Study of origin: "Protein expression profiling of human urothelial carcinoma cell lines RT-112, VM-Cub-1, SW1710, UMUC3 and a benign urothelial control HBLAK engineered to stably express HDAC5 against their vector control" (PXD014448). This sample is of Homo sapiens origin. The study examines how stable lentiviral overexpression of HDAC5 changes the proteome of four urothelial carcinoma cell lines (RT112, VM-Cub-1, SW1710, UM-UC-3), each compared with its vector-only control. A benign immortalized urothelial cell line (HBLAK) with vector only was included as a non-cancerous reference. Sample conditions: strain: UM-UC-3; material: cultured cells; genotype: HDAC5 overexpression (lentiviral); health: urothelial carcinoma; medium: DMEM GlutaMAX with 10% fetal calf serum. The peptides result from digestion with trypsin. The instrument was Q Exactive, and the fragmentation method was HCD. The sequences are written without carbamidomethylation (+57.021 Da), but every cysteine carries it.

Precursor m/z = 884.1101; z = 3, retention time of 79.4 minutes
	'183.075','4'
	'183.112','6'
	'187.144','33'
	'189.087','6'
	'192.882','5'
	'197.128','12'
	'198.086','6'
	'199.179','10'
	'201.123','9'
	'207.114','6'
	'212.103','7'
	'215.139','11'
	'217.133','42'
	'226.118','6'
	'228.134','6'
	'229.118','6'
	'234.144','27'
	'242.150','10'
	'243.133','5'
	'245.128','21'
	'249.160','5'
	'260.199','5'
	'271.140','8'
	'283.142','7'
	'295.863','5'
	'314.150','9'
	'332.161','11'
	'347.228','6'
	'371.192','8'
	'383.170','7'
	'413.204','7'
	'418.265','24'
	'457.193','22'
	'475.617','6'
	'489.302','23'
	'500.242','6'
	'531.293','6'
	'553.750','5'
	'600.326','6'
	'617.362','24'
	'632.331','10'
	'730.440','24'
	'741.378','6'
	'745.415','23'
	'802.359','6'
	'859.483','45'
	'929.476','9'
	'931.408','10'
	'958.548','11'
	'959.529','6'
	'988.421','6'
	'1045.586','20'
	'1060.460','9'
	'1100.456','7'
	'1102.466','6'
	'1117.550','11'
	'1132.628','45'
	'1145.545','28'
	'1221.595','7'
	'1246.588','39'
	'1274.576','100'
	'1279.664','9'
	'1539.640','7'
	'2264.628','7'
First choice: LTESINRDSEEPFSSVEIQAALSK
Conf.: 99%
Mods: none | Elemental formula: C113H184N30O43 | Monoisotopic mass: 2649.3134 Da | Backbone bonds with an ion: 15 of 23 | Species: Homo sapiens | Order taken from the database: L1-T2, E3-D8, S9-E10, S23-K24
Matched peaks:
187.144 → a2
197.128 → b2-H2O
201.123 → y4-NH3^2
215.139 → b2
217.133 → internal PF-CO
228.134 → internal IN
229.118 → internal VE
234.144 → y2
242.150 → internal IQ
243.133 → internal EI
245.128 → internal PF
271.140 → internal QAA
314.150 → internal PFS-H2O
332.161 → internal PFS
347.228 → y3
371.192 → internal EIQ
413.204 → b4-H2O
418.265 → y4
489.302 → y5
500.242 → b9-NH3^2
600.326 → y6-NH3
617.362 → y6
730.440 → y7
859.483 → y8
929.476 → b8
958.548 → y9
1045.586 → y10
1117.550 → a10
1132.628 → y11
1145.545 → b10
1246.588 → a11
1274.576 → b11
1279.664 → y12